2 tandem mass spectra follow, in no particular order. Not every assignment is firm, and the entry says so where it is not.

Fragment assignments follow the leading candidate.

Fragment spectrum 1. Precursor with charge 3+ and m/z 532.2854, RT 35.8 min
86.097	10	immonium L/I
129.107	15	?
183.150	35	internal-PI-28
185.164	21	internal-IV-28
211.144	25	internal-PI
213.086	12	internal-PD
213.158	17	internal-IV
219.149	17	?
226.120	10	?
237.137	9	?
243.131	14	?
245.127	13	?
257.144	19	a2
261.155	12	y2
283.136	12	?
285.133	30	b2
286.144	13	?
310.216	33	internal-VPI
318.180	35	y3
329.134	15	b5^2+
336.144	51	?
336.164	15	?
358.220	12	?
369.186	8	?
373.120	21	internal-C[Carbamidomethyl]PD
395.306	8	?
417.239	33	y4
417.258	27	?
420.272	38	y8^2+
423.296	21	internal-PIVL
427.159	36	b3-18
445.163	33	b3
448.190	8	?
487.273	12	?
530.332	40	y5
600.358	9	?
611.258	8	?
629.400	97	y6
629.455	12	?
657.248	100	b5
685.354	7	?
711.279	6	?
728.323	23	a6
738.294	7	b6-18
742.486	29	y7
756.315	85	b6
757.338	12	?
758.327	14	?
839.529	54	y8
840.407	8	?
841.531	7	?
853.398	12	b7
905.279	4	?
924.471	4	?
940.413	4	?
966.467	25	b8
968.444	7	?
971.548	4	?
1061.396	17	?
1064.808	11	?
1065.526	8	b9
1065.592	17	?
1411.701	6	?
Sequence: HFC[Carbamidomethyl]PDVPIVLVGNK
Est. probability: 99%

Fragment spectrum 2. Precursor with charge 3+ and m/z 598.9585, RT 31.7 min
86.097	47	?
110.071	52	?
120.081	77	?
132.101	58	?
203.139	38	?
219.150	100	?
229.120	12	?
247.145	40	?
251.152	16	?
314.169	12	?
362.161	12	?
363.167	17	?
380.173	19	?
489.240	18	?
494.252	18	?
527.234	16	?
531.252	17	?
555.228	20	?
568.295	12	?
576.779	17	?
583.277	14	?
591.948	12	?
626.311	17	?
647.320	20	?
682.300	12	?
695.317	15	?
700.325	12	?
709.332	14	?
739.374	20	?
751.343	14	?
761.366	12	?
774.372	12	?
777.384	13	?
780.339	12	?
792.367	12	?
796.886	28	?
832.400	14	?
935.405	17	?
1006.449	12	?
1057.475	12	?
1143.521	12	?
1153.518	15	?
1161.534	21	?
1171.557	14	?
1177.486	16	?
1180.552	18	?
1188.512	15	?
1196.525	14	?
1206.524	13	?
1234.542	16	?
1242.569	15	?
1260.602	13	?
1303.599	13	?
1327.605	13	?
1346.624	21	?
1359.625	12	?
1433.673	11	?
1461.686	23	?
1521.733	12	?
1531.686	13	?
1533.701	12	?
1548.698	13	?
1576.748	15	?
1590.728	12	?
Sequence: unassigned

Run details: Organism of origin: Schistosoma haematobium. Experimental condition: run type: fraction series; strain: Egyptian strain; extract: OFFGEL fraction, trypsin digest; fraction: 12. The peptides result from digestion with trypsin. Run on TripleTOF 5600.